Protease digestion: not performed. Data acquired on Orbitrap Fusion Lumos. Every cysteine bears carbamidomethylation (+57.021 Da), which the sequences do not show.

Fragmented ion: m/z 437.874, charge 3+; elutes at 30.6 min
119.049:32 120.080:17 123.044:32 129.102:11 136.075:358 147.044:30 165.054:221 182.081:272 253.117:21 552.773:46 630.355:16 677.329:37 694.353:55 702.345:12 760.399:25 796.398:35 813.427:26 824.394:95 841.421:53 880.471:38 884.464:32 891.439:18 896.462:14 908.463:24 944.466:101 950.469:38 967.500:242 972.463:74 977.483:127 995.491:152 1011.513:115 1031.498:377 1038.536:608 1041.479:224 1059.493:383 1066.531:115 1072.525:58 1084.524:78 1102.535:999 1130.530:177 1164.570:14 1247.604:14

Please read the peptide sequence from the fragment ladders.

Precursor: m/z 437.874; charge: 3+; neutral mass: 1310.600 Da.

y-ion ladder, read starting at the C-terminus, from H2O plus a proton (19.018):
y1 182.081: +163.063 = Y
y2 253.117: +71.036 = A
y? 1164.570: +911.453 = a stretch of undetermined residues
Going from the last y ion to the whole peptide (MH+): 147.04 = M(+15.99)

The b series goes from the N-terminus, and its starting value is a proton (1.007):
b? 694.353: +693.346 = a stretch of undetermined residues
b? 841.421: +147.068 = F
b? 972.463: +131.042 = M
b? 1059.493: +87.030 = S
b? 1130.530: +71.037 = A
Delta mass, final b ion to full peptide (MH+ minus water): 163.07 = Y

The complement of y 1164.570 lies 546.31 from b 694.353: a stretch of undetermined residues

Result: M[+15.9949](546.31 Da)FMSAY, incomplete where a mass is shown.

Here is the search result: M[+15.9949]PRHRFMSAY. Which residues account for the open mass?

546.31 Da is PRHR, whose residues add up to 546.314.
Total: 1310.601 Da calculated, 1310.600 Da from the precursor.

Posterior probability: 99%
Assigned peaks: 120.080 [Imm-F], 136.075 [Imm-Y], 182.081 [y1+], 253.117 [y2+], 630.355 [b5-CH4SO+], 677.329 [b5-NH3+], 694.353 [b5+], 813.427 [a6+], 824.394 [b6-NH3+], 841.421 [b6+], 908.463 [b7-CH4SO+], 944.466 [a7+], 972.463 [b7+], 995.491 [b8-CH4SO+], 1031.498 [a8+], 1041.479 [b8-H2O+], 1059.493 [b8+], 1066.531 [b9-CH4SO+], 1102.535 [a9+], 1130.530 [b9+], 1164.570 [y9+]